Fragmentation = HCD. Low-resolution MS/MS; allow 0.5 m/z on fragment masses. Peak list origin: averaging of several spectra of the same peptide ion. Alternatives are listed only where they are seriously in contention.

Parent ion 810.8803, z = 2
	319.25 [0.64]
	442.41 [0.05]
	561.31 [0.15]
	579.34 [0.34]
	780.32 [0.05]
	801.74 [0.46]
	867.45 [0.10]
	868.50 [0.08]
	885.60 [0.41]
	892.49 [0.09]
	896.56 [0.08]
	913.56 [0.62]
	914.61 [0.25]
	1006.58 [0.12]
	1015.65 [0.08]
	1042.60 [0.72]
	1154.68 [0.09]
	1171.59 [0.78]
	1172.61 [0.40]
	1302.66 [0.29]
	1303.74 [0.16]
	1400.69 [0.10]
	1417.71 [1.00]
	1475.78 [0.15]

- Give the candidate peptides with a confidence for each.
  - RSELENAIEEMDGK | 99%

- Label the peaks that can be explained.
  319.25 -> y3, 579.34 -> y5, 892.49 -> y8, 1006.58 -> y9, 913.56 -> b8, 1042.60 -> b9, 1171.59 -> b10, 1302.66 -> b11, 1417.71 -> b12, 561.31 -> y5-H2O, 896.56 -> b8-NH3, 1154.68 -> b10-NH3, 1400.69 -> b12-NH3, 885.60 -> a8, 801.74 -> prec-H2O++, 914.61 -> b8 M+1, 1172.61 -> b10 M+1, 1303.74 -> b11 M+1

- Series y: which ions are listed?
  y3, y5, y8 and y9.

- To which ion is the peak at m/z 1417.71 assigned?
  It is b12 at m/z 1417.71: the first 12 residues (RSELENAIEEMD), charge 1+.

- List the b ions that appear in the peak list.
  b8, b9, b10, b11 and b12.